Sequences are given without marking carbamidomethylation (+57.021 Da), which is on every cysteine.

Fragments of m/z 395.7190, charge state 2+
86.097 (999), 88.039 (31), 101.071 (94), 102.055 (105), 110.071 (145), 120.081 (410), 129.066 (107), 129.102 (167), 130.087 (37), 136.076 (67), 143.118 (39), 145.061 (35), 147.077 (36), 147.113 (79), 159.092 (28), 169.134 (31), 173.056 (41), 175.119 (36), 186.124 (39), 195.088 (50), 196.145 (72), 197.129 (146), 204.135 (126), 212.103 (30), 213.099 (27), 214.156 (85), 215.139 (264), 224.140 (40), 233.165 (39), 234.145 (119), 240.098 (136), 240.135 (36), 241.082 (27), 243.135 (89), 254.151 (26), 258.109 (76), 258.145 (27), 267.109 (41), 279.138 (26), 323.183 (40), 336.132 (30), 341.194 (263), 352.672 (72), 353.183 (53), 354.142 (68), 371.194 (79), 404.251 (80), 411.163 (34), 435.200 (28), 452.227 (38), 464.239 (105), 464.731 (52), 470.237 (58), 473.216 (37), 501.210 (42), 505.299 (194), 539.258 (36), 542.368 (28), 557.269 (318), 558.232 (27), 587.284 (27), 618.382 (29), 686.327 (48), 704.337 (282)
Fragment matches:
147.11 → y(1) +K
204.14 → y(2) +G
404.25 → y(4) +SL
505.30 → y(5) +T
618.38 → y(6) +L
173.06 → b(2) +DG
129.10 → y(1)-H2O
130.09 → y(1)-NH3
186.12 → y(2)-H2O
88.04 → a(1)
145.06 → a(2)
258.15 → a(3)
86.10 → immonium L/I
Assignment: DGLTSLGK
ID confidence: 65%
Also possible: DGLTGLSK (confidence 20%)
Probable co-eluting peptide: LEQLFSEHGK, 3+, precursor 396.54. Ions: b(2) 243.14, y(3) 341.19, b(3) 371.19, y(4) 470.24, y(5) 557.27, y(6) 704.34

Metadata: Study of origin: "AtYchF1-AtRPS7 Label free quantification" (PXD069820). The biological source of the sample is Arabidopsis thaliana. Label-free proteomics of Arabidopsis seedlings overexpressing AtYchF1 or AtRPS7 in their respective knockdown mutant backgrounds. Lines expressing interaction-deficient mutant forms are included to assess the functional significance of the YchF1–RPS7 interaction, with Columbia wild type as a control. The sample: material: whole seedlings; time: 11 days old. The proteins underwent trypsin digestion. Mass spectrometer: Orbitrap Fusion Lumos. Fragmentation method: HCD.